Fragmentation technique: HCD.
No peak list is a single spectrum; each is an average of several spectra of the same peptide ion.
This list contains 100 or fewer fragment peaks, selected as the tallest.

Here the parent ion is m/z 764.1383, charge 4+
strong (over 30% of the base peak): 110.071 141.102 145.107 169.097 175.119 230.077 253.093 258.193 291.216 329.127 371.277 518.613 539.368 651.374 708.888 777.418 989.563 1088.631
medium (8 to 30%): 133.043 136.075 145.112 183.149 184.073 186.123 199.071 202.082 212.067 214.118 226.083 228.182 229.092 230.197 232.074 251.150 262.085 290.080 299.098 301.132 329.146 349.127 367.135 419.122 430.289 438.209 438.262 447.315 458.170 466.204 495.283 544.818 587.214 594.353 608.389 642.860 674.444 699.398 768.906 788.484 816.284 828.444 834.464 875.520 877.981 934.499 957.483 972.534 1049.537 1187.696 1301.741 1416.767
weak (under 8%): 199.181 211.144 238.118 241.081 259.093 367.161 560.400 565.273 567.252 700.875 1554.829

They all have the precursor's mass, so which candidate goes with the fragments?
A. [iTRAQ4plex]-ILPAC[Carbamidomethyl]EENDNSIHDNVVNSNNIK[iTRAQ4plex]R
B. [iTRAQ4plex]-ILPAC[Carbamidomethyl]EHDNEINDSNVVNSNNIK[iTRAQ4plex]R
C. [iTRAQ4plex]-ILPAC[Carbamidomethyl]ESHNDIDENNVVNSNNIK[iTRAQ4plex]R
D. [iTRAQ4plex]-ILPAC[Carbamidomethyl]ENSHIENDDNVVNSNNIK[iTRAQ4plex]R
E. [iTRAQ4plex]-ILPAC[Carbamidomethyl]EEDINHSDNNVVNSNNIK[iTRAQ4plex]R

A, i.e. [iTRAQ4plex]-ILPAC[Carbamidomethyl]EENDNSIHDNVVNSNNIK[iTRAQ4plex]R. Matched b and y ions: 26 for A, 20 for B, 20 for C, 22 for D and 22 for E.

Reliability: firm, 99%
Peak labels: y1 (175.119), y2 (447.315), y3 (560.400), y4 (674.444), y5 (788.484), y6 (875.520), y6^2 (438.262), y7 (989.563), y7^2 (495.283), y8 (1088.631), y8^2 (544.818), y9 (1187.696), y9^2 (594.353), y10 (1301.741), y10^2 (651.374), y11 (1416.767), y11^2 (708.888), y12^2 (777.418), y12^3 (518.613), y15^2 (934.499), b1 (258.193), b2 (371.277), b4 (539.368), b5 (699.398), b6 (828.444), b7 (957.483), y2-17 (430.289), y7-17 (972.534), y10-17^2 (642.860), y12-17^2 (768.906), a1 (230.197), int. PA-28 (141.102), int. PA (169.097), int. LP-28 (183.149), int. NS-18 (184.073), int. NV-28 (186.123), int. NS (202.082), int. LP (211.144), int. NV (214.118), int. NN (229.092), int. ND (230.077), int. AC[Carbamidomethyl] (232.074), int. EE-18 (241.081), int. IH (251.150), int. HD (253.093), int. EE (259.093), int. C[Carbamidomethyl]E-28 (262.085), int. C[Carbamidomethyl]E (290.080), int. PAC[Carbamidomethyl] (329.127), int. DNV (329.146), int. HDN (367.135), int. C[Carbamidomethyl]EE (419.122), int. PAC[Carbamidomethyl]E (458.170), int. HDNV (466.204), int. PAC[Carbamidomethyl]EE (587.214), imm(H) (110.071), imm(C(cam)) (133.043), whole tag (145.107)